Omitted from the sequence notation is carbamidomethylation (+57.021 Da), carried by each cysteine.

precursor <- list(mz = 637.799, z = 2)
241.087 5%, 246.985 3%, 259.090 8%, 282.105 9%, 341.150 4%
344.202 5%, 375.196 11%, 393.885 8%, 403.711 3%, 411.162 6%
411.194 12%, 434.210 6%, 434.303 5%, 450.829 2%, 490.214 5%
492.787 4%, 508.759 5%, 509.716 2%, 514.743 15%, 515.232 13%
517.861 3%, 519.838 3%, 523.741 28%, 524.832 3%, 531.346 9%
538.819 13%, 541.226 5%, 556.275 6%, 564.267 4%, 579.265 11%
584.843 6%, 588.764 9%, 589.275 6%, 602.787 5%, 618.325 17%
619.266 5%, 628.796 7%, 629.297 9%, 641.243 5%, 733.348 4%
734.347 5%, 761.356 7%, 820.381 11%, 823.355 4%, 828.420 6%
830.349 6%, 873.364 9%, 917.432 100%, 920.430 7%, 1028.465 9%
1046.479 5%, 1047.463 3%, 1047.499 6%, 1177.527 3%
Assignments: 375.196 (y3) | 618.325 (y5) | 733.348 (y6) | 820.381 (y7) | 917.432 (y8) | 1046.479 (y9) | 523.741 (y9 2+) | 1028.465 (y9-H2O) | 514.743 (y9-H2O 2+) | 579.265 (y10-H2O 2+) | 628.796 (precursor-H2O 2+) | 259.090 (internal EE) | 629.297 (precursor-H2O 2+ 13C)
Match: VEEPSDKDEAR (prob. 0.99)
Chemical formula: C51H83N15O23
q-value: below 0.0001
Taxon: Caulobacter vibrioides
Observed mass: 1273.583 Da

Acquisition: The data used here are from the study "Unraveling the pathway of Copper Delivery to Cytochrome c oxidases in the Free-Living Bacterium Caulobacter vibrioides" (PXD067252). The biological material was derived from Caulobacter vibrioides NA1000. Protease: trypsin. The experiment used timsTOF Pro as its mass spectrometer.